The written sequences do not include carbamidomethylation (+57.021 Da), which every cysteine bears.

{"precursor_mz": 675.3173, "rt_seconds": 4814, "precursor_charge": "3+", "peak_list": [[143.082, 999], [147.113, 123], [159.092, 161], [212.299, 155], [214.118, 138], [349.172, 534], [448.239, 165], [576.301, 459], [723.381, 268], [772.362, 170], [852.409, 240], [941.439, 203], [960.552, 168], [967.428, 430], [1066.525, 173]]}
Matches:
  AAASDERAWVDEFGAVSDK | high
PTMs: none
Chemical formula: C87H130N24O32
Share of listed intensity explained: 93%
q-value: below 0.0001
Precursor neutral mass: 2022.930 Da
Stretches of unproven order: S4-A8, G14-A15, S17-D18
Annotation: b2 143.08; y3 349.17; y6 576.30; y9 967.43; y7 723.38; y8 852.41; y17(2+) 941.44; y10 1066.53; b8 772.36; y4 448.24; imm W 159.09; b3 214.12; y1 147.11

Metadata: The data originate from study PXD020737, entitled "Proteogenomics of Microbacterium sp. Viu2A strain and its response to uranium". Taxonomy: Microbacterium sp. Conditions of this sample: strain: Viu2A. Enzyme used for proteolysis: trypsin. Acquired on Q Exactive HF.